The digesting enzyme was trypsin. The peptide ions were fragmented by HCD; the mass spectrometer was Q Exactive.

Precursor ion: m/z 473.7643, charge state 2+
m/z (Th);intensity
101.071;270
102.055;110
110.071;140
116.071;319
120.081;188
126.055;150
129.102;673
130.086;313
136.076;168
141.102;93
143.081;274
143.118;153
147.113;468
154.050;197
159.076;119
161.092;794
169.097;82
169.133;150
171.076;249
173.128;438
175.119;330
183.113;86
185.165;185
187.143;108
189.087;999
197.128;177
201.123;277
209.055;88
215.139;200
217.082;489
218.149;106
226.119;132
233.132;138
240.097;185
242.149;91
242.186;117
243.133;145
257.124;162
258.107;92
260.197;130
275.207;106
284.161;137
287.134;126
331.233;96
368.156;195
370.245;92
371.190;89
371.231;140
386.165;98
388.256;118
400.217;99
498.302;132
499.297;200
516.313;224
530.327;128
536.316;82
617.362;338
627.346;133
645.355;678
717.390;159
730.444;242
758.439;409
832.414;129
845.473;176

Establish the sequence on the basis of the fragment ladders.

The uncharged mass of the precursor at m/z 473.7643 (2+) is 945.514 Da.

y ladder from the C-terminus, baseline water + proton = 19.018:
y1 147.113: +128.095 = K
y2 260.197: +113.084 = L/I
y3 388.256: +128.059 = Q
y4 516.313: +128.057 = Q
y5 645.355: +129.042 = E
y6 758.439: +113.084 = L/I
y7 845.473: +87.034 = S
Spacing between the final y ion and MH+: 101.05 = T

It matches TSLEQQLK, which is 945.513 Da by calculation. The steps do not tell L from I, so the letters chosen there are not shown by the ladders.

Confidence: 99%
Peak annotations:
* 101.071 = imm Q
* 102.055 = imm E
* 129.102 = y1-H2O
* 130.086 = y1-NH3
* 147.113 = y1
* 161.092 = a2
* 171.076 = b2-H2O
* 189.087 = b2
* 242.186 = y2-H2O
* 260.197 = y2
* 284.161 = b3-H2O
* 368.156 = int EQQ-H2O
* 370.245 = y3-H2O
* 371.190 = int LEQ
* 371.231 = y3-NH3
* 386.165 = int EQQ
* 388.256 = y3
* 498.302 = y4-H2O
* 516.313 = y4
* 627.346 = y5-H2O
* 645.355 = y5
* 758.439 = y6
* 845.473 = y7